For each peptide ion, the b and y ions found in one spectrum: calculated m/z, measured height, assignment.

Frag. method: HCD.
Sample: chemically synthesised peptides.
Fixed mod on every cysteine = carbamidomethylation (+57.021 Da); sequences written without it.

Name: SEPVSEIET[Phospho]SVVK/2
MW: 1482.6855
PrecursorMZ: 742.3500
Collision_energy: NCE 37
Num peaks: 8
147.113 100 y1
217.082 71 b2
246.181 38 y2
314.135 34 b3
413.203 71 b4
432.282 42 y4
1071.497 49 y9
1170.565 26 y10

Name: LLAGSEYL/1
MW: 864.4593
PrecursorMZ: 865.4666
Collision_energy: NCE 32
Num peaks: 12
132.102 17 y1
227.175 100 b2
295.165 98 y2
298.213 27 b3
355.234 18 b4
442.266 15 b5
511.240 4 y4
568.261 3 y5
571.309 31 b6
639.298 17 y6
734.372 16 b7
752.383 6 y7

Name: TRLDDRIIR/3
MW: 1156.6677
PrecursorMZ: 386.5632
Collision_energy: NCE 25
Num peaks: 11
175.119 2 y1
279.198 14 y4++
288.203 2 y2
336.711 100 y5++
379.201 2 b6++
401.287 2 y3
435.743 1 b7++
450.767 3 y7++
486.267 49 b4
492.285 2 b8++
601.294 4 b5

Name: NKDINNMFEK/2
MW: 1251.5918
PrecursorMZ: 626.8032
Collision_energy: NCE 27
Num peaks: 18
147.113 16 y1
243.145 21 b2
276.155 11 y2
350.175 1 b6++
358.172 23 b3
423.224 13 y3
471.256 10 b4
554.264 6 y4
569.782 33 y9++
585.299 3 b5
668.307 8 y5
699.342 3 b6
782.350 29 y6
830.383 5 b7
895.434 34 y7
977.451 5 b8
1010.461 100 y8
1106.494 8 b9

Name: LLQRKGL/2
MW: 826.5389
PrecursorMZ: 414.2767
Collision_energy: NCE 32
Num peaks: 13
132.102 6 y1
189.123 4 y2
227.175 7 b2
301.193 11 y5++
317.218 5 y3
348.729 5 b6++
357.735 49 y6++
473.319 11 y4
511.335 2 b4
601.378 100 y5
639.430 5 b5
696.452 3 b6
714.462 61 y6

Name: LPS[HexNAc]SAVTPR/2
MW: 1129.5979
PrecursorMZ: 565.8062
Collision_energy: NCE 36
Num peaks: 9
175.119 20 y1
211.144 46 b2
272.172 45 y2
373.219 43 y3
472.288 67 y4
543.325 45 y5
630.357 100 y6
920.468 24 y7
1017.521 7 y8

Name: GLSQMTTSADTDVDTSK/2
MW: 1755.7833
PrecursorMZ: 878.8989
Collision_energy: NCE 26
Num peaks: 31
147.113 3 y1
171.113 13 b2
234.145 10 y2
258.145 7 b3
335.193 12 y3
386.203 13 b4
450.219 27 y4
517.244 27 b5
549.288 10 y5
618.292 18 b6
664.315 11 y6
686.301 3 y13++
719.339 9 b7
750.330 12 y14++
765.362 17 y7
793.846 17 y15++
806.371 7 b8
850.388 2 y16++
877.408 4 b9
880.389 38 y8
951.427 49 y9
992.435 3 b10
1038.459 77 y10
1093.483 2 b11
1139.506 75 y11
1208.510 2 b12
1240.554 100 y12
1307.578 4 b13
1371.594 41 y13
1422.605 2 b14
1586.685 2 y15

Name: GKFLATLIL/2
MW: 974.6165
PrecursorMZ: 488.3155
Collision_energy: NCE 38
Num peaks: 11
132.102 100 y1
186.124 35 b2
245.186 41 y2
309.684 1 b6++
333.192 20 b3
366.226 2 b7++
446.276 35 b4
517.313 26 b5
618.361 46 b6
731.445 34 b7
844.529 2 b8

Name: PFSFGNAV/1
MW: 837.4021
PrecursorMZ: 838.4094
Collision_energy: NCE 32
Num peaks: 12
189.123 9 y2
245.128 61 b2
303.166 8 y3
332.160 100 b3
360.188 7 y4
479.229 16 b4
507.256 16 y5
536.250 25 b5
594.288 8 y6
650.293 26 b6
721.330 29 b7
741.357 5 y7

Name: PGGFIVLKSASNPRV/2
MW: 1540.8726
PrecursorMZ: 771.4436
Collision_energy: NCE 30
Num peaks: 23
155.081 12 b2
212.103 18 b3
359.171 41 b4
371.240 24 y3
472.255 47 b5
535.819 6 y10++
571.324 41 b6
572.315 29 y5
592.362 24 y11++
643.352 24 y6
665.896 12 y12++
684.408 24 b7
694.406 6 y13++
712.904 6 b14++
722.917 12 y14++
730.384 100 y7
812.503 6 b8
858.479 100 y8
899.535 12 b9
971.563 100 y9
1070.632 88 y10
1183.716 29 y11
1387.806 12 y13

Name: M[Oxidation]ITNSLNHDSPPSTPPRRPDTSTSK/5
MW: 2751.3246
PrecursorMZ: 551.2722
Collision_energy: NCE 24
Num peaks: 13
147.113 12 y1
261.127 100 b2
362.174 25 b3
509.602 38 y14+++
523.272 12 y5
541.953 100 y15+++
570.964 88 y16+++
609.306 75 y17+++
654.992 50 y18+++
693.007 25 y19+++
759.712 38 y21+++
763.900 25 y14++
797.726 12 y22+++